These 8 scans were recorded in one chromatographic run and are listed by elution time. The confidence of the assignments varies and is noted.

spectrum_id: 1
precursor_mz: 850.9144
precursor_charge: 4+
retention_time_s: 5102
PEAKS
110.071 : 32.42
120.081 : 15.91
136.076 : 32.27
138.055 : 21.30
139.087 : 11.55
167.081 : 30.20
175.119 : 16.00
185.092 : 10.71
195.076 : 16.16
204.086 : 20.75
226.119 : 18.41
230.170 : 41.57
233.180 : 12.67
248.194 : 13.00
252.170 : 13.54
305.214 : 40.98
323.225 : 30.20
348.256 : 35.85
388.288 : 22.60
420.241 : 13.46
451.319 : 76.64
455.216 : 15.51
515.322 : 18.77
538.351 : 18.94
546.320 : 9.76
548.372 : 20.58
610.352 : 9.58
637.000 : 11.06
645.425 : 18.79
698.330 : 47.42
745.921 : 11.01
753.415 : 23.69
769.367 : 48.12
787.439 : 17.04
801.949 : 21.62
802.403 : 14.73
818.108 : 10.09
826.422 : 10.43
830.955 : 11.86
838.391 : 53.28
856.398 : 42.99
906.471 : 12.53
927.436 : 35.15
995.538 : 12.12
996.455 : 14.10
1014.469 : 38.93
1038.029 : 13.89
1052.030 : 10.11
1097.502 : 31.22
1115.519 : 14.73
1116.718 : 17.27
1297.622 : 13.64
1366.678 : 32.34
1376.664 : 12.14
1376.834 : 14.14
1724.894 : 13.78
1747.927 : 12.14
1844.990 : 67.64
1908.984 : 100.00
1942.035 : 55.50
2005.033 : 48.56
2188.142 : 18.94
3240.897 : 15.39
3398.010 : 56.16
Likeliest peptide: [+304.2071]-DYN[+0.9840]AS[+79.9663]ASTISPPSSM[+15.9949]EEDK[+304.2071]FSK[+304.2071] (prob. 0.65)
Ion assignments:
| m/z | ion |
|---|---|
| 451.319 | y1 +K[+304.2071] |
| 538.351 | y2 +S |
| 745.921 | y7^2 |
| 1724.894 | y9 +SM[+15.9949] |
| 906.471 | y10^2 +S |
| 1908.984 | y11 +P |
| 637.000 | y11^3 |
| 420.241 | b1 +[+304.2071]-D |
| 698.330 | b3 +YN[+0.9840] |
| 769.367 | b4 +A |
| 1747.927 | y10-CH4SO |
| 1844.990 | y11-CH4SO |
| 1942.035 | y12-CH4SO |
| 1038.029 | y13-H2O^2 |
| 2188.142 | y14-H2O |
| 838.391 | b5-H3PO4 |
| 996.455 | b7-H3PO4 |
| 1097.502 | b8-H3PO4 |
| 1297.622 | b10-H3PO4 |
| 826.422 | p-H3PO4^4 |
| 120.081 | imm. F |
| 136.076 | imm. Y |
| 305.214 | intact tag |

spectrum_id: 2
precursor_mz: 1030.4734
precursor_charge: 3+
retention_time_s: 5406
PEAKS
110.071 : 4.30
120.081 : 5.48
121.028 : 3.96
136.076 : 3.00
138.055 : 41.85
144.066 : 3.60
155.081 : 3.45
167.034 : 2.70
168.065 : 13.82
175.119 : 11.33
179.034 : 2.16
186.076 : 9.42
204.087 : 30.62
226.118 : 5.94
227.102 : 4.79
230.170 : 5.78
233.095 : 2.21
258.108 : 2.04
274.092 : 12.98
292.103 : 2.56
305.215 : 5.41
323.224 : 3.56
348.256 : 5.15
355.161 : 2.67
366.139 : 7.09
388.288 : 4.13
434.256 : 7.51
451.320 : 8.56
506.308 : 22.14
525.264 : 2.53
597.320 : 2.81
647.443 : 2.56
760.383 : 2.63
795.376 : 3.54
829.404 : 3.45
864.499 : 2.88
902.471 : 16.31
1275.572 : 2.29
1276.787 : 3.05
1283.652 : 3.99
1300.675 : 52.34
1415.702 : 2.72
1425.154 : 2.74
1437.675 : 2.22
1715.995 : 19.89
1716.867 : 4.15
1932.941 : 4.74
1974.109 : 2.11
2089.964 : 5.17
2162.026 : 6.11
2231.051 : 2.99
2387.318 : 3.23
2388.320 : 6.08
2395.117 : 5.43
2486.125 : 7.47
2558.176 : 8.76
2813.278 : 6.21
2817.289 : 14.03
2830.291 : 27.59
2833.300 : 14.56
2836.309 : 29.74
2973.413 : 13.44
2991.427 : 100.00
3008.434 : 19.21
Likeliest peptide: [+304.2071]-EYYS[+79.9663]TESESLTN[+0.9840]GGQRPPSDAFLR (prob. 0.90)
Formula: C124[13C]7H199N32[15N]2O50P | Precursor mass error: -0.1 ppm | From protein: Similar to CG31653-PA, isoform CRA_a (Bltp3b, A6IFS5) | Position in protein: 771-794
Ion assignments:
| m/z | ion |
|---|---|
| 175.119 | y1 +R |
| 506.308 | y4 +AFL |
| 902.471 | y8 |
| 1300.675 | y12 |
| 1415.702 | y13 +N[+0.9840] |
| 1716.867 | y16 +SLT |
| 1932.941 | y18 +SE |
| 434.256 | b1 +[+304.2071]-E |
| 597.320 | b2 +Y |
| 760.383 | b3 +Y |
| 1283.652 | y12-NH3 |
| 2395.117 | y22-H3PO4 |
| 2558.176 | y23-H3PO4 |
| 829.404 | b4-H3PO4 |
| 1275.572 | b8-H3PO4 |
| 2089.964 | b16-H3PO4 |
| 2486.125 | b20-H3PO4 |
| 120.081 | imm. F |
| 136.076 | imm. Y |
| 305.215 | intact tag |

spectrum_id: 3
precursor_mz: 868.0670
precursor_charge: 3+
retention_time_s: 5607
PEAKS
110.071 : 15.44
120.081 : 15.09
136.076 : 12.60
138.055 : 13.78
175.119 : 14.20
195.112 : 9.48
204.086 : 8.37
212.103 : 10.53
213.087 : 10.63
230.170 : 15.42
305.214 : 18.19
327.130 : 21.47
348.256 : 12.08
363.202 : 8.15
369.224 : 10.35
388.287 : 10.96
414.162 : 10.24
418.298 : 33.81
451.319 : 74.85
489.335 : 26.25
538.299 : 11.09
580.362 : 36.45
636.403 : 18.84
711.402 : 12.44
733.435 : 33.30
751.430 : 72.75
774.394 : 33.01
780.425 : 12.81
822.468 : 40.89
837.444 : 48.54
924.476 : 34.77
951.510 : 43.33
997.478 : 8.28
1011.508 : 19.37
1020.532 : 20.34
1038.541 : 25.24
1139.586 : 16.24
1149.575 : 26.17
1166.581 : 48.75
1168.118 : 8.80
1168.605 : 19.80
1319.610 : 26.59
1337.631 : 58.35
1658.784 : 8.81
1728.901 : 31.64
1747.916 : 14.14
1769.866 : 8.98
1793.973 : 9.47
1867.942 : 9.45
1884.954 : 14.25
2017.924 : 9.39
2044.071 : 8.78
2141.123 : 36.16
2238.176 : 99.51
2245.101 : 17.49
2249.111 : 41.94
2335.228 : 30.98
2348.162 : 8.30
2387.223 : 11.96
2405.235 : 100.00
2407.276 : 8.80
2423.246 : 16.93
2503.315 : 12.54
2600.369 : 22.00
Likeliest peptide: [+304.2071]-IAFDAESEPNN[+0.9840]SSGS[+79.9663]MEK[+304.2071] (prob. 0.50) / [+304.2071]-IAFDAESEPN[+0.9840]NSSGS[+79.9663]MEK[+304.2071] (prob. 0.40)
From protein: Engulfment and cell motility 1 (Elmo1, G8CYZ7) | Position in protein: 345-362
Ion assignments for the first candidate:
| m/z | ion |
|---|---|
| 451.319 | y1 +K[+304.2071] |
| 580.362 | y2 +E |
| 711.402 | y3 +M |
| 418.298 | b1 +[+304.2071]-I |
| 489.335 | b2 +A |
| 636.403 | b3 +F |
| 751.430 | b4 +D |
| 822.468 | b5 +A |
| 951.510 | b6 +E |
| 1038.541 | b7 +S |
| 780.425 | y4-H3PO4 |
| 837.444 | y5-H3PO4 |
| 924.476 | y6-H3PO4 |
| 1011.508 | y7-H3PO4 |
| 1337.631 | y10-H3PO4 |
| 1020.532 | b7-H2O |
| 1149.575 | b8-H2O |
| 212.103 | int(PN) |
| 327.130 | int(PNN[+0.9840]) |
| 414.162 | int(PNN[+0.9840]S) |
| 120.081 | imm. F |
| 305.214 | intact tag |

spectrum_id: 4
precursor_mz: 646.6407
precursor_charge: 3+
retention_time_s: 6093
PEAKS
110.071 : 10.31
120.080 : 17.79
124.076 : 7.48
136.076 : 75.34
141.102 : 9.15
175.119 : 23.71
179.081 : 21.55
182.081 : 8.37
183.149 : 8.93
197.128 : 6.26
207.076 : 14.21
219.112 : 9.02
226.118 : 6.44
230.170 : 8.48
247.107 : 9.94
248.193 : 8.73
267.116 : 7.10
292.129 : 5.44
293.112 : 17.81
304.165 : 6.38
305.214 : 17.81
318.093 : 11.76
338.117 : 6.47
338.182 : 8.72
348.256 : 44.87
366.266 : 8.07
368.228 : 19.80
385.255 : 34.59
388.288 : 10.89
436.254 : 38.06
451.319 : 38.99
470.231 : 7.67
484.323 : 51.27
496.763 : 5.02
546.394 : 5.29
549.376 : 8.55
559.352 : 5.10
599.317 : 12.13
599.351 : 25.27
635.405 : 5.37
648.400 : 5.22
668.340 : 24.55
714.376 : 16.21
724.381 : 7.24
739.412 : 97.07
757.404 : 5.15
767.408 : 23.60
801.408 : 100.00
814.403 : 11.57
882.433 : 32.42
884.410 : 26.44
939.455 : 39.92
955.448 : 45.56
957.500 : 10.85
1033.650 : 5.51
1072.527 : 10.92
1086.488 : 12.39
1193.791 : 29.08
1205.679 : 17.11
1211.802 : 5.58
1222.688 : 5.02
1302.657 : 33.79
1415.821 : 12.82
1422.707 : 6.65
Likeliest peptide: [+304.2071]-MYS[+79.9663]VDGVSDDVPIR as its M+1 isotope (prob. 0.99)
Formula: C74[13C]7H131N18[15N]2O30PS
Ion assignments:
| m/z | ion |
|---|---|
| 175.119 | y1 +R |
| 385.255 | y3 +PI |
| 484.323 | y4 +V |
| 599.351 | y5 +D |
| 714.376 | y6 +D |
| 801.408 | y7 +S |
| 957.500 | y9 +GV |
| 1072.527 | y10 +D |
| 436.254 | b1 +[+304.2071]-M |
| 599.317 | b2 +Y |
| 368.228 | y3-NH3 |
| 668.340 | b3-H3PO4 |
| 767.408 | b4-H3PO4 |
| 882.433 | b5-H3PO4 |
| 939.455 | b6-H3PO4 |
| 197.128 | int(VP) |
| 318.093 | int(SDD) |
| 136.076 | imm. Y |
| 305.214 | intact tag |

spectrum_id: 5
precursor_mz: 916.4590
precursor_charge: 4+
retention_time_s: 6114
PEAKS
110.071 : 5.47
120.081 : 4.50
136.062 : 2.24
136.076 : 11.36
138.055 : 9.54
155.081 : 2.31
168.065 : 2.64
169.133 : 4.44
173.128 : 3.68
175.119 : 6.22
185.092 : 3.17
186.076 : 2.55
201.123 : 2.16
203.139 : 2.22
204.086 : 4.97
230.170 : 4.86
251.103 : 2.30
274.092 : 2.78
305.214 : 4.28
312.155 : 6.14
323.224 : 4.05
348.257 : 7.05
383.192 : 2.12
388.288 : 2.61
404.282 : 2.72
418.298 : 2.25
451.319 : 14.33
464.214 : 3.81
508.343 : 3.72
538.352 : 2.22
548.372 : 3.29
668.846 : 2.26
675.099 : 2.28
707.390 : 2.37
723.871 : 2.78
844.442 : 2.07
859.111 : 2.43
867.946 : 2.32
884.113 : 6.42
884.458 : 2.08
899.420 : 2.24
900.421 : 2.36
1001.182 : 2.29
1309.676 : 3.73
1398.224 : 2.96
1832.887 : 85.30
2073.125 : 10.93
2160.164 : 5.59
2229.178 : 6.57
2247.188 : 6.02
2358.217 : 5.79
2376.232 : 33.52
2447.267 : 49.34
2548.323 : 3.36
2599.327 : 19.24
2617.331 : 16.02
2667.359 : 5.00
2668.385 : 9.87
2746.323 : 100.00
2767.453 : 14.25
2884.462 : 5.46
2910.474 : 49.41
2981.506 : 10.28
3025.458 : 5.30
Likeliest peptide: [+304.2071]-K[+304.2071]DK[+304.2071]EETEGNESSEATS[+79.9663]PVN[+0.9840]AIYSLA (prob. 0.55) / [+304.2071]-K[+304.2071]DK[+304.2071]EETEGNESSEATS[+79.9663]PVNAIYSLA as its M+1 isotope (prob. 0.20)
Ion assignments for the first candidate:
| m/z | ion |
|---|---|
| 203.139 | y2 +LA |
| 2073.125 | b10 |
| 2160.164 | b11 +S |
| 2247.188 | b12 +S |
| 2376.232 | b13 +E |
| 2447.267 | b14 +A |
| 2548.323 | b15 +T |
| 2229.178 | b12-H2O |
| 2358.217 | b13-H2O |
| 2617.331 | b16-H3PO4 |
| 312.155 | int(PVN[+0.9840]) |
| 383.192 | int(PVN[+0.9840]A) |
| 136.076 | imm. Y |
| 305.214 | intact tag |

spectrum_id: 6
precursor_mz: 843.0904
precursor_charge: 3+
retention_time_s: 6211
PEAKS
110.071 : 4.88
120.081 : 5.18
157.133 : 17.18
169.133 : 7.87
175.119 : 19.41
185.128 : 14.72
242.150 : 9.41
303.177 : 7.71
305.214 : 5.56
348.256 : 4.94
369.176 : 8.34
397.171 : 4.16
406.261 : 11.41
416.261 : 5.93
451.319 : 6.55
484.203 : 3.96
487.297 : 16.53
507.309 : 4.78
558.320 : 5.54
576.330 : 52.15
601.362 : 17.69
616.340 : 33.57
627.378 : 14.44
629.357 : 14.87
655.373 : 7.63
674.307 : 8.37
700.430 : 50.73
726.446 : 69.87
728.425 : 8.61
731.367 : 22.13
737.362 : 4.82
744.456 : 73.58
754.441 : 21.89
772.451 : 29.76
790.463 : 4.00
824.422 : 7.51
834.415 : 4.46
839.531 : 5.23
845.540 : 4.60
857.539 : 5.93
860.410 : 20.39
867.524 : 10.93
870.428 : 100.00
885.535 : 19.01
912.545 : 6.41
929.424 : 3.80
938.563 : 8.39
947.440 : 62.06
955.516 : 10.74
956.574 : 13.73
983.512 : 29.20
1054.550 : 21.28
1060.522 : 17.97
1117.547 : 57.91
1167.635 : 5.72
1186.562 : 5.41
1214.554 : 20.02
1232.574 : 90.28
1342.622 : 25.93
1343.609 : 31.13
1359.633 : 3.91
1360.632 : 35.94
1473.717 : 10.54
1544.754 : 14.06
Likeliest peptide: [+304.2071]-TTS[+79.9663]PVIALQN[+0.9840]GLSEDEALQR (prob. 0.90)
Formula: C98[13C]7H177N26[15N]2O41P | Precursor mass error: -1.8 ppm | From protein: AN1-type zinc finger protein 2B (Zfand2b, Q4KLG9) | Position in protein: 185-204
Ion assignments:
| m/z | ion |
|---|---|
| 175.119 | y1 +R |
| 303.177 | y2 +Q |
| 416.261 | y3 +L |
| 487.297 | y4 +A |
| 616.340 | y5 +E |
| 731.367 | y6 +D |
| 860.410 | y7 +E |
| 947.440 | y8 +S |
| 1060.522 | y9 +L |
| 1117.547 | y10 +G |
| 1232.574 | y11 +N[+0.9840] |
| 1360.632 | y12 +Q |
| 1473.717 | y13 +L |
| 737.362 | y13^2 |
| 1544.754 | y14 +A |
| 406.261 | b1 +[+304.2071]-T |
| 507.309 | b2 +T |
| 674.307 | b3 +S[+79.9663] |
| 870.428 | b5 +PV |
| 983.512 | b6 +I |
| 1054.550 | b7 +A |
| 1167.635 | b8 +L |
| 929.424 | y8-H2O |
| 1214.554 | y11-H2O |
| 1342.622 | y12-H2O |
| 1343.609 | y12-NH3 |
| 576.330 | b3-H3PO4 |
| 772.451 | b5-H3PO4 |
| 885.535 | b6-H3PO4 |
| 956.574 | b7-H3PO4 |
| 955.516 | a6 |
| 157.133 | int(IA-CO) |
| 185.128 | int(IA) |
| 242.150 | int(LQ) |
| 305.214 | intact tag |

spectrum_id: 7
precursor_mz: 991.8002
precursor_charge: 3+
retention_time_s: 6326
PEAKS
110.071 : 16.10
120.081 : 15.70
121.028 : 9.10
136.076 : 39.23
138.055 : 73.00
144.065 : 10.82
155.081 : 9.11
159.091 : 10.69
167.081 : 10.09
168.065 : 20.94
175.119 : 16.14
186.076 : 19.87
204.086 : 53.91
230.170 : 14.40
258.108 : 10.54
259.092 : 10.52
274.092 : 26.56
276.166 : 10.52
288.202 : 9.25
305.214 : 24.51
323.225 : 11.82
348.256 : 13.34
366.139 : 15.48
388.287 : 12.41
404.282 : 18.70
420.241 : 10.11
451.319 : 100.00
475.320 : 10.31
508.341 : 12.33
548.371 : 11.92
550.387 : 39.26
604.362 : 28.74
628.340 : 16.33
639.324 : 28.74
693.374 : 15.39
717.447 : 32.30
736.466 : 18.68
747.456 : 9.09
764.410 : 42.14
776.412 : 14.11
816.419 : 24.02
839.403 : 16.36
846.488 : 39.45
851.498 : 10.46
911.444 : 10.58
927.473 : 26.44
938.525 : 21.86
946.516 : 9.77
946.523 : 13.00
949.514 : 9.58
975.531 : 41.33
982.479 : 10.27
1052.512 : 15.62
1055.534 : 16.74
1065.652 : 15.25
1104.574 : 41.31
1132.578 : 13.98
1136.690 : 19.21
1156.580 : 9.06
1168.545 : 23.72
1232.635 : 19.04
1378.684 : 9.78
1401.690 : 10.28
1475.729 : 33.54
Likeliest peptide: [+304.2071]-ESTAAYQTSSS[+79.9663]PPIDAAAAEPYGFR as its M+2 isotope (prob. 0.55) / [+304.2071]-ESTAAYQTS[+79.9663]SSPPIDAAAAEPYGFR as its M+2 isotope (prob. 0.15) / [+304.2071]-ESTAAYQTSS[+79.9663]SPPIDAAAAEPYGFR as its M+2 isotope (prob. 0.15)
From protein: Microtubule-associated protein 1B (Map1b, P15205) | Position in protein: 1802-1826
Ion assignments for the first candidate:
| m/z | ion |
|---|---|
| 175.119 | y1 +R |
| 639.324 | y5 |
| 839.403 | y7 +AE |
| 1052.512 | y10 +AAA |
| 693.374 | b4 |
| 764.410 | b5 +A |
| 927.473 | b6 +Y |
| 1055.534 | b7 +Q |
| 1156.580 | b8 +T |
| 120.081 | imm. F |
| 136.076 | imm. Y |
| 305.214 | intact tag |

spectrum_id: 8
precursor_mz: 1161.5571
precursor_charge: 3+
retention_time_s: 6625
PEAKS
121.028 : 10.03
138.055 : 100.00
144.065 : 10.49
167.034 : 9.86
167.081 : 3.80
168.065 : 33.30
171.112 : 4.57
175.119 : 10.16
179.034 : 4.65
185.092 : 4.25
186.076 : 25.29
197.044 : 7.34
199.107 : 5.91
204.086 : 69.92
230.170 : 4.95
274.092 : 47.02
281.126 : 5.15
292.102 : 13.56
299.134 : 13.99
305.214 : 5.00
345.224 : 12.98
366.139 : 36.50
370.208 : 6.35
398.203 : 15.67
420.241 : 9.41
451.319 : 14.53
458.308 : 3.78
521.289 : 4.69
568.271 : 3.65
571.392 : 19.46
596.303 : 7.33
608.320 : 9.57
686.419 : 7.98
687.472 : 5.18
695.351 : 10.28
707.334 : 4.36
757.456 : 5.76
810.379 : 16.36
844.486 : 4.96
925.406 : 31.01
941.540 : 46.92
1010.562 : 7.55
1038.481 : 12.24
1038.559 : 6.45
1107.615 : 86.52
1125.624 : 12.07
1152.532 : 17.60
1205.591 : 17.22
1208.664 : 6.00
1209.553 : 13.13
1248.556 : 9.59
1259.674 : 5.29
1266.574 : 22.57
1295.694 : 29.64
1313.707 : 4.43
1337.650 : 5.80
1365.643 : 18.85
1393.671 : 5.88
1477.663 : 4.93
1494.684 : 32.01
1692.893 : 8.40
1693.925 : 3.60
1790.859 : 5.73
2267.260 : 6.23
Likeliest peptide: [+304.2071]-DTSSN[+0.9840]DINGGVEPTPSNVSTPS[+79.9663]PSADLLGLR (prob. 0.90)
Formula: C136[13C]7H234N37[15N]2O59P | Precursor mass error: +2.1 ppm | From protein: AP-2 complex subunit alpha (Ap2a1, A0A8I6A4J2) | Position in protein: 669-699
Ion assignments:
| m/z | ion |
|---|---|
| 175.119 | y1 +R |
| 345.224 | y3 +GL |
| 458.308 | y4 +L |
| 571.392 | y5 +L |
| 686.419 | y6 +D |
| 757.456 | y7 +A |
| 844.486 | y8 +S |
| 941.540 | y9 +P |
| 1205.591 | y11 +PS[+79.9663] |
| 1393.671 | y13 +ST |
| 1790.859 | y17 |
| 420.241 | b1 +[+304.2071]-D |
| 521.289 | b2 +T |
| 608.320 | b3 +S |
| 695.351 | b4 +S |
| 810.379 | b5 +N[+0.9840] |
| 925.406 | b6 +D |
| 1038.481 | b7 +I |
| 1152.532 | b8 +N |
| 1209.553 | b9 +G |
| 1266.574 | b10 +G |
| 1365.643 | b11 +V |
| 1494.684 | b12 +E |
| 1010.562 | y10-H3PO4 |
| 1107.615 | y11-H3PO4 |
| 1208.664 | y12-H3PO4 |
| 1295.694 | y13-H3PO4 |
| 1692.893 | y17-H3PO4 |
| 1248.556 | b10-H2O |
| 1477.663 | b12-NH3 |
| 1337.650 | a11 |
| 167.081 | int(PS-H2O) |
| 171.112 | int(LG) |
| 185.092 | int(PS) |
| 199.107 | int(PT) |
| 281.126 | int(PSN-H2O) |
| 299.134 | int(PSN) |
| 398.203 | int(PSNV) |
| 596.303 | int(PTPSNV) |
| 305.214 | intact tag |

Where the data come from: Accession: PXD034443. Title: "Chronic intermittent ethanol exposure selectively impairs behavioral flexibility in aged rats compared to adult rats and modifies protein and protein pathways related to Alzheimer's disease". Species of origin: Rattus norvegicus. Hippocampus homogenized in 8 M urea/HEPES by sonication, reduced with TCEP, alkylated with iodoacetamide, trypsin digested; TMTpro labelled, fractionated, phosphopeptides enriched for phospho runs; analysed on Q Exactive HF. Sample conditions: material: hippocampus; time: aged (70 weeks old at start); extract: phosphopeptide enrichment; tmt mix: ethanol gavage and water gavage rats; fraction: 5. Peptides were produced with trypsin as the protease. Tandem mass spectra were obtained on Q Exactive HF.